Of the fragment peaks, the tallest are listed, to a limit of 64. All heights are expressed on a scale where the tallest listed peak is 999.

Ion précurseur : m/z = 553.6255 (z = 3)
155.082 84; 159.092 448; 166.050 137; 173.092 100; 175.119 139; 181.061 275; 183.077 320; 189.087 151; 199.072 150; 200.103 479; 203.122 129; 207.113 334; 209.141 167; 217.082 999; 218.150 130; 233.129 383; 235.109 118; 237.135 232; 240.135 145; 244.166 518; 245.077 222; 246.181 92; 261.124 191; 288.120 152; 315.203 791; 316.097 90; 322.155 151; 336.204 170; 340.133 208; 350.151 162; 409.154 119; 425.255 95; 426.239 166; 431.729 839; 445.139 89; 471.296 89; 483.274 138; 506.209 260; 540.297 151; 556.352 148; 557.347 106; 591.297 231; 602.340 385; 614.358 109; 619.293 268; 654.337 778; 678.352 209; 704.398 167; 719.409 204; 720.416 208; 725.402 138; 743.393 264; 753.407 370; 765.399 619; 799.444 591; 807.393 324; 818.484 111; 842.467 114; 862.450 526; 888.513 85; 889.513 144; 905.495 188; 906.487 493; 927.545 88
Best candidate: HVVFGNVVEGM(+15.99)EVVK
Chance of being right: 99%
Mods: oxidation on M11
Formula: C74H119N19O22S
Calculated mass: 1657.8498 Da
Bonds covered: 9 of 14
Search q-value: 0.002
Measured neutral mass: 1657.855 Da
What each peak is:
209.141	a2+
237.135	b2+
246.181	y2+
336.204	b3+
483.274	b4+
540.297	b5+
614.358	y6-CH4SO+
654.337	b6+
678.352	y6+
743.393	y7-CH4SO+
753.407	b7+
807.393	y7+
842.467	y8-CH4SO+
Further peaks fit a co-eluting peptide: AQWYLQPAK, charge 2, m/z 552.80; its peaks: b2+ 200.103, y2+ 218.150, y3+ 315.203, y5+ 556.352, y6+ 719.409, y7+ 905.495

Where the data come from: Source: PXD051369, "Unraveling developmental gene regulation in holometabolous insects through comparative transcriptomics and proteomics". Source organism: Bombyx mori. Proteolysis: trypsin. Peptides were fragmented with HCD and the spectra were recorded on Orbitrap Exploris 480.